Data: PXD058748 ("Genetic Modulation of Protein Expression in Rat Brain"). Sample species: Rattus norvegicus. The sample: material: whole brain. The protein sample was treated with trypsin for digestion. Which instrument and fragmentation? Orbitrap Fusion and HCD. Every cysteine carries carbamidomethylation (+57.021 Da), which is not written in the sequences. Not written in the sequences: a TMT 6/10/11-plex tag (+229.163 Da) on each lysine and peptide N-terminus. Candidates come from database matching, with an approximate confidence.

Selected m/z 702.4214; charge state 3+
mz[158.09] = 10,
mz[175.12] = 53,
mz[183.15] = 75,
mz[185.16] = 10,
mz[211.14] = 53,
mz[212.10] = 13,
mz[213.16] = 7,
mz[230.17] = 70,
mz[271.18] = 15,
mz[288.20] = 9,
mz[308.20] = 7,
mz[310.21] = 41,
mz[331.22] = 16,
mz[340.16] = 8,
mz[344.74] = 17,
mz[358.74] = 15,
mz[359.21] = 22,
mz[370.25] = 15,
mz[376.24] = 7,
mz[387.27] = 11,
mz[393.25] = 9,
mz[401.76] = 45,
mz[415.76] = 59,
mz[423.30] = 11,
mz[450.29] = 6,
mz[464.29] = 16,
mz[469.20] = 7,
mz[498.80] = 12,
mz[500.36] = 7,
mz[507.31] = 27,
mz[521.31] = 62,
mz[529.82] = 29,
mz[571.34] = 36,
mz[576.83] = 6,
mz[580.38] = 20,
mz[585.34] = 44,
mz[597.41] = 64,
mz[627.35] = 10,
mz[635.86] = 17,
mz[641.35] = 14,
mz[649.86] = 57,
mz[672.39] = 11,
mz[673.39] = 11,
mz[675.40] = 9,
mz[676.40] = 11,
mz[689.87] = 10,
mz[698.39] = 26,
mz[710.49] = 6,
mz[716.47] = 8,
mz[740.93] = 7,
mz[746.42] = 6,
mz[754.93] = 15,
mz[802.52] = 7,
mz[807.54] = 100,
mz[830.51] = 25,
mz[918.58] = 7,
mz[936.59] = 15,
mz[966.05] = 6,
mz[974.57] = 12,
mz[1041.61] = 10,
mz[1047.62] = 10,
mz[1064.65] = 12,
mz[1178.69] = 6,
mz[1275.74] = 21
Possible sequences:
- EKNPNQEPIPIVLR: high
Molecular formula: C89[13C]8H163N23[15N]2O26
Calculated mass: 2104.2410 Da
Precursor mass error: +0.6 ppm
Explained intensity: 79%
Protein match: Rho GTPase activating protein 1 (Arhgap1, A0A0G2JYR5)
Position in protein: 347-360
Precursor neutral mass: 2104.242 Da
Order taken from the database: none
Interpreted peaks: 807.54: y7 | 183.15: int(PI-28) | 230.17: cleaved tag | 597.41: y5 | 521.31: b5(2+) | 415.76: b3(2+) | 649.86: b7(2+) | 175.12: y1 | 211.14: int(PI) | 585.34: b6(2+) | 310.21: int(PIV) | 698.39: b8(2+) | 830.51: b3 | 359.21: b1 | 1275.74: y11 | 580.38: y5-17 | 331.22: a1 | 464.29: b4(2+) | 936.59: y8 | 370.25: y3-17 | 358.74: b2(2+) | 271.18: y2-17 | 754.93: b9(2+) | 641.35: b7-17(2+) | 212.10: int(NP) | 1064.65: y9 | 387.27: y3 | 423.30: int(IPIV) | 185.16: int(IV-28) | 1041.61: b5 | 689.87: b8-17(2+) | 1047.62: y9-17 | 158.09: y1-17 | 288.20: y2 | 716.47: b2 | 340.16: int(PNQ) | 918.58: y8-18 | 500.36: y4 | 469.20: int(PNQE) | 308.20: int(PIP) | 802.52: a3 | 213.16: int(IV) | 746.42: b9-17(2+) | 710.49: y6 | 576.83: b6-17(2+) | 1178.69: y10